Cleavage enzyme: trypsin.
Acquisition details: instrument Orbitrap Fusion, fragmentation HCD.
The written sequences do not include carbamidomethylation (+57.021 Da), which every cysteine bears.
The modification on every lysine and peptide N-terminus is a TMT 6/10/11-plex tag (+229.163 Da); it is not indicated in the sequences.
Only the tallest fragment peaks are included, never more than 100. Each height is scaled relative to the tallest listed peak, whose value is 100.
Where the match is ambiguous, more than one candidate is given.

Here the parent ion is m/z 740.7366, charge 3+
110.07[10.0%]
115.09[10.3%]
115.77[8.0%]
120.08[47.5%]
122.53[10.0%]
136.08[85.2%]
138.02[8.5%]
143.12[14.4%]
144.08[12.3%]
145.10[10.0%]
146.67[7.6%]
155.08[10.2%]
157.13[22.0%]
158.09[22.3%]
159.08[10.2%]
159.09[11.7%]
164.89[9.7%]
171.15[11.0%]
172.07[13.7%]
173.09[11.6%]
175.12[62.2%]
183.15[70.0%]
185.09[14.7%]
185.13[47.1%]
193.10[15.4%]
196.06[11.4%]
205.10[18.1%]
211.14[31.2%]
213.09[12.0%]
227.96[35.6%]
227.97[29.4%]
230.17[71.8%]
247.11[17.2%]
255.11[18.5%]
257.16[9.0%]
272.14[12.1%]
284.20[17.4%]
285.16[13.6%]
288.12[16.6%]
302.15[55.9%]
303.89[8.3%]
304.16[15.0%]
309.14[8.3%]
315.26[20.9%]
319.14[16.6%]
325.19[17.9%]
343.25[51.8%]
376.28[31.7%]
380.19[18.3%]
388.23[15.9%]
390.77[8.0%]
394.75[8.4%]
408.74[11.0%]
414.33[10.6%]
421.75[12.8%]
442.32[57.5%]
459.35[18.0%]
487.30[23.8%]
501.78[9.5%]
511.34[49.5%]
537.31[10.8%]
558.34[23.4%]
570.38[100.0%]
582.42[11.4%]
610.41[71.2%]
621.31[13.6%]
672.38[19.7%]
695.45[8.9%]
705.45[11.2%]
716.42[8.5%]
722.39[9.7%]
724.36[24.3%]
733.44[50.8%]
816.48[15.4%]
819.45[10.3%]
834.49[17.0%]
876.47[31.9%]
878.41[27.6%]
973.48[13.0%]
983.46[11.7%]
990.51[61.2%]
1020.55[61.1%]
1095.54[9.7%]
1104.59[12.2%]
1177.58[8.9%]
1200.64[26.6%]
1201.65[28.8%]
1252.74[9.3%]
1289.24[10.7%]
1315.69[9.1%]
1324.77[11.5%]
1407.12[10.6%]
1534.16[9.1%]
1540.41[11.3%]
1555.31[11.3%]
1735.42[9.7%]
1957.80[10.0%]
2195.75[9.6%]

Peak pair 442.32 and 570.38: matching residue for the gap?
The difference is 128.06, which corresponds to glutamine (Q), residue mass 128.06.

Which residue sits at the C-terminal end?
Arginine [R].

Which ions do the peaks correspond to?
175.12 (y1), 388.23 (y3), 487.30 (y4), 558.34 (y5), 672.38 (y6), 819.45 (y7), 876.47 (y8), 990.51 (y9), 1200.64 (y11), 343.25 (b1), 442.32 (b2), 570.38 (b3), 733.44 (b4), 834.49 (b5), 1020.55 (b7), 158.09 (y1-NH3), 272.14 (y2-NH3), 973.48 (y9-NH3), 716.42 (b4-NH3), 816.48 (b5-H2O), 315.26 (a1), 414.33 (a2), 705.45 (a4), 285.16 (int(ING)), 288.12 (int(TAD)), 319.14 (int(NGF)), 325.19 (int(PIN)), 120.08 (immonium F), 136.08 (immonium Y), 230.17 (cleaved tag), 1201.65 (y11+i)

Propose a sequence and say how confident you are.
IVQYTADPINGFNAVVNR
Confidence: 0.99

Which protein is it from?
Ccp84Aa (Ccp84Aa, Q9V3L8), residues 103 to 120.